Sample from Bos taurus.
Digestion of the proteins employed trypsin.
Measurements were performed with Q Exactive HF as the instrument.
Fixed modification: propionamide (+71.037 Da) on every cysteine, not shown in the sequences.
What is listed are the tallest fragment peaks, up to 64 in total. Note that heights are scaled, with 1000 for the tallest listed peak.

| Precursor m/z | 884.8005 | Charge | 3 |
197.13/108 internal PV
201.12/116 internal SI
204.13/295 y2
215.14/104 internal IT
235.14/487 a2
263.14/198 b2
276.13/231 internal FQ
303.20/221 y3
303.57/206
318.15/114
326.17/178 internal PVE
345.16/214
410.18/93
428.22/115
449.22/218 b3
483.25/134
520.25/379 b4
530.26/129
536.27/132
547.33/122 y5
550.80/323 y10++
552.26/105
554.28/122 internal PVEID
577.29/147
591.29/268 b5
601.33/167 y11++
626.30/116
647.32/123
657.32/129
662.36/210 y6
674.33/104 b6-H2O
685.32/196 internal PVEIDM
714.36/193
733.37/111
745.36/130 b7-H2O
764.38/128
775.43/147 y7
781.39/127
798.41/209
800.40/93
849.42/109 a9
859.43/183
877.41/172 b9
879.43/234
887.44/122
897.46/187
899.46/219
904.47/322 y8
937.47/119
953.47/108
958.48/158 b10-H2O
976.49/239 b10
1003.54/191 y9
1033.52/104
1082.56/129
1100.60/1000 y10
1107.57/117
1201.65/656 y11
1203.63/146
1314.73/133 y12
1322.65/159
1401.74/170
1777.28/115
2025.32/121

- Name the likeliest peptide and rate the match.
  YVWAATAGGVFQSITPVEIDMIVGK (confidence 99%)